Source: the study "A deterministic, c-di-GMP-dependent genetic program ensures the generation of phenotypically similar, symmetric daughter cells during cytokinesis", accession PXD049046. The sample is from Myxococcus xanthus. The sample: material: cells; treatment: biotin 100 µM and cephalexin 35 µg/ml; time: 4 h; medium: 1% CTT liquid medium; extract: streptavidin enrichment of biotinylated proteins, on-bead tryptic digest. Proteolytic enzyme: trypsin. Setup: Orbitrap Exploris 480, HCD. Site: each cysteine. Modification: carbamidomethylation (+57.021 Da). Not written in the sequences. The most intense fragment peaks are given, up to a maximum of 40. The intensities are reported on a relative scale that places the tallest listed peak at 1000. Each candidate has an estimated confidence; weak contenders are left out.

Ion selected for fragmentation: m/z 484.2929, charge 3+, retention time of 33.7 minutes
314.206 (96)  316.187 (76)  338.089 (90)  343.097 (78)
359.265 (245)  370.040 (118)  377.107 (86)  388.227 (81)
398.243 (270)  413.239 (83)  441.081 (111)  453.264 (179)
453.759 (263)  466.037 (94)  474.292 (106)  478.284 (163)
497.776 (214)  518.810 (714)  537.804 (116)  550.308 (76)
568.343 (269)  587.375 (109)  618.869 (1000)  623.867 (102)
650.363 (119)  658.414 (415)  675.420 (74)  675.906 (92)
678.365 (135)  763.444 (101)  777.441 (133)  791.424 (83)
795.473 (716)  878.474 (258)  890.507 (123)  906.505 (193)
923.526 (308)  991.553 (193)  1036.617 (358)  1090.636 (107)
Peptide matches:
* TLTVIQHALDLVK (prob. 99%)
Modified residues: none
Monoisotopic mass: 1449.8555 Da
Precursor error: +0.9 ppm
Explained intensity: 71%
Cleavages seen: 9 of 12
Order taken from the database: T1-L2, L11-K13
Matched peaks:
314.206	int LTV
316.187	b3
359.265	y3
388.227	b7-H2O++
398.243	y7++
413.239	int ALDL
453.264	y8-H2O++
453.759	y8-NH3++
474.292	y4
478.284	parent-H2O+++
518.810	y9++
537.804	b10-H2O++
568.343	y10++
587.375	y5
618.869	y11++
658.414	y6
795.473	y7
906.505	y8-NH3
923.526	y8
1036.617	y9